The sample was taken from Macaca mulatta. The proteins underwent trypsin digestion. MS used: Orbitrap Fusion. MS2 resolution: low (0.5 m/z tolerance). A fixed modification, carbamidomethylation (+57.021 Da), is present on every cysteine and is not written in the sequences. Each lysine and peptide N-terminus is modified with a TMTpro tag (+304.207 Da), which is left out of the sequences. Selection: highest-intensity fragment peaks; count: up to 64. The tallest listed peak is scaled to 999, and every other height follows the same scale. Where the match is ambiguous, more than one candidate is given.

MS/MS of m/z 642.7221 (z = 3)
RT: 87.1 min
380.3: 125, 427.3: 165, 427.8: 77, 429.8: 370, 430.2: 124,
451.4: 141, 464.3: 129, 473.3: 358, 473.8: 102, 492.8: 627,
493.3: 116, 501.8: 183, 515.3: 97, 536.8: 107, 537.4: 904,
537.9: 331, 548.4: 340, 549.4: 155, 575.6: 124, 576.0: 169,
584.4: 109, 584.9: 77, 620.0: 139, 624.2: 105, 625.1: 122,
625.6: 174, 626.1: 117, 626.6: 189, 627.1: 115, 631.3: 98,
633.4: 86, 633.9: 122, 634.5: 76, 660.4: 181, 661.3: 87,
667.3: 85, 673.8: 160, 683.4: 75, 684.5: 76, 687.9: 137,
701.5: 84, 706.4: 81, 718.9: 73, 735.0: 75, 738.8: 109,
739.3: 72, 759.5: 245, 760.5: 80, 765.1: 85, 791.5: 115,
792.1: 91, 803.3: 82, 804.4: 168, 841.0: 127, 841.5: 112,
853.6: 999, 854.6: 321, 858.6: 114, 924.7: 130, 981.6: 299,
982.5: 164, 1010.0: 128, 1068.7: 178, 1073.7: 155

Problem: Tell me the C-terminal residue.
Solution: Arginine, i.e. R.

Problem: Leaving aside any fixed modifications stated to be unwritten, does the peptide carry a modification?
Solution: No modifications to list.

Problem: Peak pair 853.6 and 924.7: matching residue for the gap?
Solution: Gap of 71.1 observed, consistent with residue mass 71.0 for alanine (A).

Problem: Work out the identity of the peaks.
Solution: 515.3 -> y5, 853.6 -> y8 +PLQ, 427.3 -> y8^2, 924.7 -> y9 +A, 981.6 -> y10 +G, 1068.7 -> y11 +S, 584.4 -> y12^2 +V, 718.9 -> y15^2 +VAV, 660.4 -> b4, 759.5 -> b5 +V, 858.6 -> b6 +V, 429.8 -> b6^2, 501.8 -> b8^2 +SG, 1073.7 -> b9 +A, 537.4 -> b9^2, 706.4 -> b12^2 +PLQ, 735.0 -> b13^2 +G, 791.5 -> b14^2 +L, 841.0 -> b15^2 +V, 492.8 -> b8-H2O^2, 473.3 -> b2-NH3 or b7^2, 661.3 -> b4 isotope, 760.5 -> b5 isotope, 854.6 -> y8 isotope, 982.5 -> y10 isotope

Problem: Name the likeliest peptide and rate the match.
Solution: ANVAVVSGAPLQGLVAR
Reliability: 99%

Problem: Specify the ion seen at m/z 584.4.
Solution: The signal at m/z 584.4 is annotated y12^2: the last 12 residues (VSGAPLQGLVAR), charge 2+.

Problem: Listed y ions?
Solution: y5, y8, y9, y10, y11, y12 and y15.